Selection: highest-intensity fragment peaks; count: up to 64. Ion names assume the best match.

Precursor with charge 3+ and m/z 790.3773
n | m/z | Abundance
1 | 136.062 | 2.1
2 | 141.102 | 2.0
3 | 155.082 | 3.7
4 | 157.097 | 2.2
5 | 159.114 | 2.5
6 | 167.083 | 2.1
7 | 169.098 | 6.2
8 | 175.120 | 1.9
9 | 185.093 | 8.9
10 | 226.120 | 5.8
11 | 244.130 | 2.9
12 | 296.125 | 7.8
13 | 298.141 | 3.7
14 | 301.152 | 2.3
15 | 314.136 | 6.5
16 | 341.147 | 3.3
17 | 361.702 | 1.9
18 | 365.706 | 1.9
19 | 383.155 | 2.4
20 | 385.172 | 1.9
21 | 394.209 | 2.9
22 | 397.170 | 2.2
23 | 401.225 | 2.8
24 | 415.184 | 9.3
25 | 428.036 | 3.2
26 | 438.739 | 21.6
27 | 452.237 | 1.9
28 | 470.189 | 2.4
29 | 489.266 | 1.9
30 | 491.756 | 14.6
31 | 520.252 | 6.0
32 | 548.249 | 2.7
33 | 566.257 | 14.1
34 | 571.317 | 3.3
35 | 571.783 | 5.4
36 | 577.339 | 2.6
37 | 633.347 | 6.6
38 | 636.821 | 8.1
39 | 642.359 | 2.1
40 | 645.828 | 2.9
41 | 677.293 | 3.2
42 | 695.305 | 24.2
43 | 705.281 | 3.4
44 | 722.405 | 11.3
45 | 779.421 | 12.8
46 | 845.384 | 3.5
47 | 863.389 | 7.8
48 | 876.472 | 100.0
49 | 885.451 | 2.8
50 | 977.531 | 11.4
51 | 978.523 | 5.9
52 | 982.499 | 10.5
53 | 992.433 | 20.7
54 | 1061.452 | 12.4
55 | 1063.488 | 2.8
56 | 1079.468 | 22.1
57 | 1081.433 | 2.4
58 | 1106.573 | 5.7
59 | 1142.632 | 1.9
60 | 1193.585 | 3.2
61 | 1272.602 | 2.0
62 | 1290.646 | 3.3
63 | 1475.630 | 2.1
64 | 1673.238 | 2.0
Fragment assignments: 244.130 y3 | 301.152 y4 | 722.405 y8 | 361.702 y8++ | 779.421 y9 | 876.472 y10 | 438.739 y10++ | 977.531 y11 | 489.266 y11++ | 1106.573 y12 | 1193.585 y13 | 1290.646 y14 | 645.828 y14++ | 169.098 b2 | 226.120 b3 | 394.209 b5 | 566.257 b7 | 695.305 b8 | 863.389 b10 | 992.433 b11 | 1079.468 b12 | 1063.488 b23++ | 636.821 y14-H2O++ | 548.249 b7-H2O | 677.293 b8-H2O | 845.384 b10-H2O | 1061.452 b12-H2O | 1475.630 b16-H2O | 141.102 a2 | 155.082 int. GP | 157.097 int. SP-CO | 167.083 int. SP-H2O | 185.093 int. SP | 296.125 int. ESP-H2O | 298.141 int. EPA | 314.136 int. ESP | 341.147 int. PAGD | 385.172 int. PAES | 415.184 int. PSET | 470.189 int. PAGDE
Putative peptide: PAGPAGDEPAESPSETPGPRPAGPAG
Conf.: 99%
Elemental formula: C100H153N29O38; Theoretical neutral mass: 2368.0931 Da; Error: +7.1 ppm; From protein: Opioid growth factor receptor (OGFR, Q9NZT2); Measured neutral mass: 2368.110 Da; Order not shown by the fragments: P1-A2, P4-A5, G6-D7, P9-A10, P19-A22, P24-G26

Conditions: Sampled organism(s): Homo sapiens. Note that fragmentation was by HCD.